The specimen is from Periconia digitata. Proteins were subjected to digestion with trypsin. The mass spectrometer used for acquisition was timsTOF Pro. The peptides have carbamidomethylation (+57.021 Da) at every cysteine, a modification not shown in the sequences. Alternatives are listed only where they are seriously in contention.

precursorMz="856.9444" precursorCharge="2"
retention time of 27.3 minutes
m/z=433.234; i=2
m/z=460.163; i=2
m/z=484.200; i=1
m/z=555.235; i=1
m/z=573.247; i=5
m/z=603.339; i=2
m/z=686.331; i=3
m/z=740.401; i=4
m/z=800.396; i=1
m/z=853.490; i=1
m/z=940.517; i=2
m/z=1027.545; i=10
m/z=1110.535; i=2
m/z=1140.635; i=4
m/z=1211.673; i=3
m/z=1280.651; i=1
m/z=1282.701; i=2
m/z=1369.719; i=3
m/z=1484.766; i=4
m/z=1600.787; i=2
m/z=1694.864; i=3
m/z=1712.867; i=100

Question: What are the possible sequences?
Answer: IDDSAALSSIHAVAASGK
Est. probability: 99%

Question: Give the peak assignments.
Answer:
1712.867  precursor
1027.545  y11
573.247  b6
1484.766  y16
740.401  y8
1140.635  y12
1211.673  y13
686.331  b7
1369.719  y15
940.517  y10
1110.535  b11
433.234  y5
1282.701  y14
603.339  y7
555.235  b6-H2O
800.396  y17++
484.200  b5-H2O
853.490  y9
1280.651  b13

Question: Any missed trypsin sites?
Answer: It has none.